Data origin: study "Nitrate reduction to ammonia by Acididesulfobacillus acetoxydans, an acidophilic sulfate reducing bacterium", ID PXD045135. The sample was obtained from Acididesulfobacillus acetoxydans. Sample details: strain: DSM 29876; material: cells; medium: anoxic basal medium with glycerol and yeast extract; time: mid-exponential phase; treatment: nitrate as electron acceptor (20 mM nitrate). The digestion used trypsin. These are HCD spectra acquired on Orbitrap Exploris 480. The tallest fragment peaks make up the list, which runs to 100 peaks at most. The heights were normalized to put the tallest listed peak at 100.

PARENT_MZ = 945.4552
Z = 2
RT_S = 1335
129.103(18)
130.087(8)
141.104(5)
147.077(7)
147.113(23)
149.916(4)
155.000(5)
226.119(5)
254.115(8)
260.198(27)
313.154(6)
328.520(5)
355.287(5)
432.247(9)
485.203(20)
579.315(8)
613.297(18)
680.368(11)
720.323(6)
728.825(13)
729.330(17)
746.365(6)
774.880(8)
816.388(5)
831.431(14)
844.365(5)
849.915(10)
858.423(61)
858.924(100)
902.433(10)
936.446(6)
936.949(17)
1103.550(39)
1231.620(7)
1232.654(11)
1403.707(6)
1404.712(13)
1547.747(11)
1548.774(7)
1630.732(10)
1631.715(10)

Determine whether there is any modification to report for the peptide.
No, none.

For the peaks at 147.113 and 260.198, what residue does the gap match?
Gap of 113.085 observed, consistent with residue mass 113.084 for leucine or isoleucine (L/I).

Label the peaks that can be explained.
y16^2+ isotope 858.92, y16^2+ 858.42, y9 1103.55, y2 260.20, y1 147.11, internal PAGSGD 485.20, y1-H2O 129.10, precursor-NH3^2+ 936.95, internal PYYTFG 729.33, y14 1547.75, y6 680.37, y16-NH3^2+ 849.92, b16 1630.73, y4 432.25, b3-H2O 254.12, y1-NH3 130.09, y5 579.32, a2 147.08, y10 1231.62, y12 1403.71, internal SPAG 313.15, precursor-H2O^2+ 936.45, internal PAG 226.12

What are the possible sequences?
{"SSPAGSGDKPYYTFGDIK": 0.99}

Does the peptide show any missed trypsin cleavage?
No site was missed.

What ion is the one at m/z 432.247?
For m/z 432.247, the assignment is y4: the last 4 residues (GDIK), charge 1+.

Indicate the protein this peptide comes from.
Arginine utilization regulatory protein RocR (DEACI_0843, A0A8S0WWD0), residues 148 to 165.

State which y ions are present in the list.
y1, y2, y4, y5, y6, y9, y10, y12, y14 and y16.